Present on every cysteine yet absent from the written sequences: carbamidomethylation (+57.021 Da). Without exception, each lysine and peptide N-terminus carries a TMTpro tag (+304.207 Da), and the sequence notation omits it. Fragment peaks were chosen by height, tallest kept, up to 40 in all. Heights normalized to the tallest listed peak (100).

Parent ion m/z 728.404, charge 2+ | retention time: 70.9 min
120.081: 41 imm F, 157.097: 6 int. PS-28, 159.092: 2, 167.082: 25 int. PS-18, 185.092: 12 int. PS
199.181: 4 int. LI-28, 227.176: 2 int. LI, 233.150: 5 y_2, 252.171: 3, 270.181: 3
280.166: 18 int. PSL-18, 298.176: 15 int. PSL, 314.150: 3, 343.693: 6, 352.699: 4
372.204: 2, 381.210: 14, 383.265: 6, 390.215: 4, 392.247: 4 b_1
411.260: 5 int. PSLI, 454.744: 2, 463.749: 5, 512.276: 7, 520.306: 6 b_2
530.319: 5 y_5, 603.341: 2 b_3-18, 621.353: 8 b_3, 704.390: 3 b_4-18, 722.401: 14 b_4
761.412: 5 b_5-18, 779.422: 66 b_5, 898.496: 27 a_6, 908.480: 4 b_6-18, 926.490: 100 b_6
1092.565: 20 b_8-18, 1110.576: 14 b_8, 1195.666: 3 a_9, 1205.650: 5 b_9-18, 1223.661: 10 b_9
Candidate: SQTTGFPSLIT - 0.99
Modified residues: only the fixed ones
Monoisotopic mass: 1454.7941 Da
Backbone bonds with an ion: 8 of 10
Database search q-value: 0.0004
Measured neutral mass: 1454.793 Da
Cleavage: one end was not made by the enzyme

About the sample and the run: The specimen is from Mus musculus. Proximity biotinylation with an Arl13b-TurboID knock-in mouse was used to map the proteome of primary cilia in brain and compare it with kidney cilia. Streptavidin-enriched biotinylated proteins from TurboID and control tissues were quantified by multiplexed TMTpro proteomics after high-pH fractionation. Recorded for this sample: extract: streptavidin-enriched biotinylated proteins; fraction: fraction 7. Proteins were subjected to digestion with trypsin. Ion dissociation was performed by HCD.